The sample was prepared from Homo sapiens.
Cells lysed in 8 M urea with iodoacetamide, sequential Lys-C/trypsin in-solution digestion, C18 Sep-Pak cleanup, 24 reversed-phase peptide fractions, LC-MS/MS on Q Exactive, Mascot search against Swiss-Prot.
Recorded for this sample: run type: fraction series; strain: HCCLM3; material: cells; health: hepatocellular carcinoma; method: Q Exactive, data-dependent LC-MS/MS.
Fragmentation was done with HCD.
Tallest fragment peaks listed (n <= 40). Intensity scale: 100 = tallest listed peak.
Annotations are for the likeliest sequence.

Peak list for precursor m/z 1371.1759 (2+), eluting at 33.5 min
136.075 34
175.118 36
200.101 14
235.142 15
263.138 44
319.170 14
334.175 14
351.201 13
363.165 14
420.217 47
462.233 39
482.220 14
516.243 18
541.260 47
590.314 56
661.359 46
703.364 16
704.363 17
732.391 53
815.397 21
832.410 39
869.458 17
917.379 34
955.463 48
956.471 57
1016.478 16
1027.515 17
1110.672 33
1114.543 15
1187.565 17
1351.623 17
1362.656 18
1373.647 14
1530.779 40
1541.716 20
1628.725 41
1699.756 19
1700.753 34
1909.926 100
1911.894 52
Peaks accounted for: 175.118 -> y1, 319.170 -> y3, 420.217 -> y4, 590.314 -> y6, 661.359 -> y7, 732.391 -> y8, 869.458 -> y9, 956.471 -> y10, 1027.515 -> y11, 1114.543 -> y12, 1541.716 -> y17, 1628.725 -> y18, 1699.756 -> y19, 1909.926 -> y21, 955.463 -> y21++, 263.138 -> b2, 334.175 -> b3, 462.233 -> b4, 703.364 -> b7, 832.410 -> b8, 516.243 -> b5-NH3, 815.397 -> b8-NH3, 235.142 -> a2, 1362.656 -> p-NH3++, 200.101 -> internal AQ, 541.260 -> internal PLASGD, 136.075 -> Y immonium, 1700.753 -> y19 M+1
Peptide call: YVAQAGLEPLASGDPSASASHAAGITGSR
Assignment confidence: 99%
Could also be: none in contention
PTMs: none
Elemental formula: C116H185N35O42
Calculated monoisotopic mass: 2740.3416 Da
Precursor mass error: -1.6 ppm
Bond coverage: 18 of 28
From protein: Ubiquitin carboxyl-terminal hydrolase 19 (USP19, O94966)
Position in protein: 47-75
Organism: Homo sapiens